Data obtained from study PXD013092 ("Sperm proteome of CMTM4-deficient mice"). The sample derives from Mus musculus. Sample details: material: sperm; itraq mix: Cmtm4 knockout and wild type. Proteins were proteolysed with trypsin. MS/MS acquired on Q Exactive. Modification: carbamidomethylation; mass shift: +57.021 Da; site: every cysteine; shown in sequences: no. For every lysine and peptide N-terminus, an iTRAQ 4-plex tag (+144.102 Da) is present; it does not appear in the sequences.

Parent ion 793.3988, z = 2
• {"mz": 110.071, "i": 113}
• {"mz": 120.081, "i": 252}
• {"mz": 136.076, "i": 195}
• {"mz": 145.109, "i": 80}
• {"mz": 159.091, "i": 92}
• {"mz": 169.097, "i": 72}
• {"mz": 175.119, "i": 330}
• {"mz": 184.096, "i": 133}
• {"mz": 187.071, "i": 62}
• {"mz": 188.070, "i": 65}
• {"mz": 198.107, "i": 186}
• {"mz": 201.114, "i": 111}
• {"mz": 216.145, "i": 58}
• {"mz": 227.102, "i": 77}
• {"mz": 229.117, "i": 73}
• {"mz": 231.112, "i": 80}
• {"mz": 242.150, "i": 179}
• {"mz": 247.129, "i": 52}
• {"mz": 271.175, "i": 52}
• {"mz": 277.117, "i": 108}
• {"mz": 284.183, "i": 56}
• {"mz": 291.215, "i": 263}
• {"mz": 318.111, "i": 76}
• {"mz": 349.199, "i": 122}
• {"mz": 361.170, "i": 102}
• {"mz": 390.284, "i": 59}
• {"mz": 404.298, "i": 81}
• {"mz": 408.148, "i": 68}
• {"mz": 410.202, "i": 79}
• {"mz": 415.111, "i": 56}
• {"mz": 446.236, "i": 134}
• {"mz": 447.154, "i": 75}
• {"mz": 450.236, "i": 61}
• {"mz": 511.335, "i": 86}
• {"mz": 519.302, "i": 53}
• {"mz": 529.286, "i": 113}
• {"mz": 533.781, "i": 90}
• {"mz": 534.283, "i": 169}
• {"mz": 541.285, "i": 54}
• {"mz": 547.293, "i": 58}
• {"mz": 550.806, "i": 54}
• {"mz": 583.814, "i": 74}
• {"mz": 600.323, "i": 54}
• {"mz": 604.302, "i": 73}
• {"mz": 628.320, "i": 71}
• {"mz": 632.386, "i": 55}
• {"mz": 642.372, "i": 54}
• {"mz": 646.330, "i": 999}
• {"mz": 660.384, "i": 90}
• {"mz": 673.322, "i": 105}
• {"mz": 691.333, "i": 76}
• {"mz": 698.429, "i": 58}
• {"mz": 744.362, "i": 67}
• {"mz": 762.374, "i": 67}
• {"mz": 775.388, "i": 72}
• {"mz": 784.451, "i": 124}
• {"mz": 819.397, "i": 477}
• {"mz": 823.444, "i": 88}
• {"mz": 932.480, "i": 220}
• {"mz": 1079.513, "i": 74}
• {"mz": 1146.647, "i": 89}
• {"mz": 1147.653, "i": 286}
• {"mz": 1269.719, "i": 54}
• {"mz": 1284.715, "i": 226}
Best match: VSDTGSAGLM(ox)LVEF, 99%
Modifications: oxidation on M10 | Elemental formula: C66[13C]3H112N15[15N]O24S | Error: +0.2 ppm | Intensity explained: 24% | Cleavages seen: 7 of 13 | Protein match: Protein disulfide-isomerase A3 (Pdia3, P27773) | Location: 39-52 | Observed mass: 1584.783 Da | Termini: one end was not made by the enzyme | Order taken from the database: V1-D3, T4-G5, L11-F14
Peak annotations: Imm-F = 120.081, whole tag = 145.109, int(AGL) = 242.150, y(2)-H2O = 277.117, b(3) = 446.236, b(5) = 604.302, b(6)-H2O = 673.322, b(6) = 691.333, b(7)-H2O = 744.362, b(7) = 762.374, b(8) = 819.397, b(9) = 932.480, b(10) = 1079.513